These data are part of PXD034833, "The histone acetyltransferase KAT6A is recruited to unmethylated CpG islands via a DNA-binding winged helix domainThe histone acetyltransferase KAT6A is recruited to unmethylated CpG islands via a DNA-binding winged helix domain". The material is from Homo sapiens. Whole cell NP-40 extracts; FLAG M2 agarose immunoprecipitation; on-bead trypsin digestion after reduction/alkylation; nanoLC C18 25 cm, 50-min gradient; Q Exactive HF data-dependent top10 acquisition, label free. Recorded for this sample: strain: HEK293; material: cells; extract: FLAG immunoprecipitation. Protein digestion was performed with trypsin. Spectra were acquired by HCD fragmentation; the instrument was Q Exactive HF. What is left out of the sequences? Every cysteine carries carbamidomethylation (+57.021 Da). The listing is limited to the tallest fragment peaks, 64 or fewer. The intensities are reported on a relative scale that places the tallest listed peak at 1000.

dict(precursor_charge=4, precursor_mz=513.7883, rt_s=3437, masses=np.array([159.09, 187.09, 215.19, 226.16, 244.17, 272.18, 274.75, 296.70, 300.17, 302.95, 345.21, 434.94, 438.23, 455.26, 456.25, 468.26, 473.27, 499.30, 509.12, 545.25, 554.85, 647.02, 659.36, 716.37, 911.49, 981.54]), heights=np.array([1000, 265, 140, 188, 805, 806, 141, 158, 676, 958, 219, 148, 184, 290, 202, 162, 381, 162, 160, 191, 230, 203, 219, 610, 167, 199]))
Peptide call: IWLKAGLKEAPEGWQTPK (prob. 90%)
Elemental formula: C97H150N24O25; Calculated mass: 2051.1204 Da; Precursor error: +1.8 ppm; Bonds covered: 7 of 17; Protein match: Small ribosomal subunit protein mS38 (AURKAIP1, Q9NWT8); Neutral mass: 2051.124 Da; Stretches of unproven order: L3-E12, P17-K18
Peaks accounted for: 159.09 W immonium, 226.16 y2-H2O+, 244.17 y2+, 272.18 a2+, 300.17 b2+, 345.21 y3+, 455.26 y4-H2O+, 456.25 y4-NH3+, 473.27 y4+, 499.30 int WLKA, 647.02 y17+++, 659.36 y5+, 716.37 y6+